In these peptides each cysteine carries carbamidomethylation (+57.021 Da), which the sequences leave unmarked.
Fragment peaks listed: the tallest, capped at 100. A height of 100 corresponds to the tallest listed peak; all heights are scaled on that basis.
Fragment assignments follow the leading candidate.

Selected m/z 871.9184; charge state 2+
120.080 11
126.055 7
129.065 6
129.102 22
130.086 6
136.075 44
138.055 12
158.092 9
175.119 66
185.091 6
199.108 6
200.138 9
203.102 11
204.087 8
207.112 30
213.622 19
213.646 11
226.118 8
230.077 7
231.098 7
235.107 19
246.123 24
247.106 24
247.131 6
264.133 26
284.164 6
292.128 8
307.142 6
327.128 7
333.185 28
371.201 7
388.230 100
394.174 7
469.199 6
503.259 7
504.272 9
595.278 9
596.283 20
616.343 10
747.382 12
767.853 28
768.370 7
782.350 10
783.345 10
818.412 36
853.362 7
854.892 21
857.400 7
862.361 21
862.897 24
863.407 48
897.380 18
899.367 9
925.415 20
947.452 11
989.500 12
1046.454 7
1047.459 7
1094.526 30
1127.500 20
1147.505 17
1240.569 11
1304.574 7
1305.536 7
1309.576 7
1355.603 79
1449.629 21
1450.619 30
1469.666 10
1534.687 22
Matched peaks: 120.080 Imm-F; 129.065 int. AG; 136.075 Imm-Y; 158.092 y1-NH3; 175.119 y1; 207.112 a2; 230.077 int. DN; 235.107 b2; 264.133 a3; 292.128 b3; 371.201 y3-NH3; 388.230 y3; 503.259 y4; 616.343 y5; 747.382 y6; 818.412 y7; 862.897 precursor-H2O^2+; 863.407 precursor-NH3^2+; 925.415 b8; 947.452 y8; 1094.526 y9; 1127.500 b10; 1240.569 b11; 1355.603 b12; 1469.666 b13
Proposed peptide: YAGNSRFEAMIDNVR - 99%
Modifications: none
Molecular formula: C74H115N23O24S
Monoisotopic mass: 1741.8206 Da
Mass error: +0.9 ppm
Species: Dreissena polymorpha
Order not shown by the fragments: Y1-A2, N4-R6

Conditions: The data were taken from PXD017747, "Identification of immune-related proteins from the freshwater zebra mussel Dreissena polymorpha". Sample source (organism): Dreissena polymorpha. The sample was digested using trypsin. For these measurements the instrument was Q Exactive HF.